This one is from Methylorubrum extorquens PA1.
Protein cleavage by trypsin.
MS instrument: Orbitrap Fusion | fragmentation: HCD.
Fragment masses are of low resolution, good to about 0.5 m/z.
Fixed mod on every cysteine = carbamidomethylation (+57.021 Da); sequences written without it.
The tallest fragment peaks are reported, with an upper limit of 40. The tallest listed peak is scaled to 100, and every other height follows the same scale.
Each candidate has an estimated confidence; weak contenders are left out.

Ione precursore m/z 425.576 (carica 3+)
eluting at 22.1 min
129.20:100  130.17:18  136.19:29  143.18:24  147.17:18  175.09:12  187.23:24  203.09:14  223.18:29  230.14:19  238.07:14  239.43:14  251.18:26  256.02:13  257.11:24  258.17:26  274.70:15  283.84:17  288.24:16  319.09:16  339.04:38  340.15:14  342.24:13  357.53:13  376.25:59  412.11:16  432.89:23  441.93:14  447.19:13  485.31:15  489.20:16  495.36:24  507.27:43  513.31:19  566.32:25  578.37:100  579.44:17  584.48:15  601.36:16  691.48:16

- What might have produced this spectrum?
  VKPSATIAMTQK
Match probability: 99%
Alternative assignments: -

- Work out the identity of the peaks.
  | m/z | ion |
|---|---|
| 147.17 | y1 |
| 376.25 | y3 |
| 507.27 | y4 |
| 578.37 | y5 |
| 691.48 | y6 |
| 129.20 | y1-H2O |
| 258.17 | y2-NH3 |
| 566.32 | b6-H2O |
| 283.84 | b6-H2O^2+ |
| 579.44 | y5 13C |

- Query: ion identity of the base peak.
  m/z 129.20 corresponds to y1-H2O, i.e. the last residue (K), charge 1+ after loss of water.

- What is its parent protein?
  Aminotransferase (BK022_13195, A0A1S1P8P9), residues 11 to 22; number of other genes with the same peptide: 1.

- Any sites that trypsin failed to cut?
  There are none.